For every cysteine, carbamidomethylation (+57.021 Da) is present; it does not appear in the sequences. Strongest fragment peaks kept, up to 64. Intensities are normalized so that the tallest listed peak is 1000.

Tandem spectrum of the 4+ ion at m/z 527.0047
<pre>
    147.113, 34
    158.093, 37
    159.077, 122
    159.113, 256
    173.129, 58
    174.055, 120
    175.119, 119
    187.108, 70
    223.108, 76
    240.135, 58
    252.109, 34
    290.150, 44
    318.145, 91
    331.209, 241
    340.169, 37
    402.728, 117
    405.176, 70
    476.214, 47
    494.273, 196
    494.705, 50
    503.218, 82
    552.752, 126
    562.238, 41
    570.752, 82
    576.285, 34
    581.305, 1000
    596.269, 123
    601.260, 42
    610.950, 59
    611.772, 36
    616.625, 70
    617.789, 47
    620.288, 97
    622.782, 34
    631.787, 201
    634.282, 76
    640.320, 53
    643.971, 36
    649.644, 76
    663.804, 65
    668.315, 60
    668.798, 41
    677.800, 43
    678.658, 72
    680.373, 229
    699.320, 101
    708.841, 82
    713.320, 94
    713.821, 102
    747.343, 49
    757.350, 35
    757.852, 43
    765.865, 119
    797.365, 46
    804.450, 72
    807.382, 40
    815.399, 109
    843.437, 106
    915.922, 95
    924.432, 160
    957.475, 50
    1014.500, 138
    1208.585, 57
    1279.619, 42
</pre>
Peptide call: ASVW(diox)VNHAGHGNYVSYGVR
Confidence: 90%
Mods: dioxidation on W4
Molecular formula: C93H133N29O28
Error: +1.0 ppm
Backbone bonds with an ion: 17 of 18
Order taken from the database: G17-V18
Ions assigned:
m/z 158.093: y1-NH3
m/z 159.077: b2
m/z 159.113: internal SV-CO
m/z 175.119: y1
m/z 187.108: internal SV
m/z 240.135: b3-H2O
m/z 252.109: internal NH
m/z 290.150: internal VW(diox)-CO
m/z 318.145: internal VW(diox)
m/z 331.209: y3
m/z 405.176: internal SVW(diox)
m/z 476.214: b4
m/z 494.273: y4
m/z 576.285: y10++
m/z 581.305: y5
m/z 616.625: y16+++
m/z 622.782: b12-H2O++
m/z 631.787: b12++
m/z 640.320: y12++
m/z 649.644: y17+++
m/z 678.658: y18+++
m/z 680.373: y6
m/z 708.841: y13++
m/z 713.320: b13++
m/z 713.821: b13++ isotope
m/z 757.350: y14-NH3++
m/z 757.852: y14-NH3++ isotope
m/z 765.865: y14++
m/z 797.365: b15-H2O++
m/z 815.399: y15++
m/z 843.437: y7
m/z 915.922: y16-NH3++
m/z 924.432: y16++
m/z 957.475: y8
m/z 1014.500: y9
m/z 1208.585: y11
m/z 1279.619: y12

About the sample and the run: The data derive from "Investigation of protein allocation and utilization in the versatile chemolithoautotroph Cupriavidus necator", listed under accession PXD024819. The sample analysed here came from Cupriavidus necator H16. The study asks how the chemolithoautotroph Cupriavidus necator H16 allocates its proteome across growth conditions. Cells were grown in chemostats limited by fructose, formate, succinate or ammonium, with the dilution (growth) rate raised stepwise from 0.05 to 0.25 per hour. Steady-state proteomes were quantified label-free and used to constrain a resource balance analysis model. Sample details: strain: H16 (DSM 428); genome: GCA_000009285.2; material: whole cells; setting: chemostat steady state; medium: minimal medium, ammonium limitation (fructose carbon source); dilution rate: 0.25 per hour. Peptides were produced with trypsin as the protease. Precursors were fragmented using HCD; instrument: Q Exactive HF.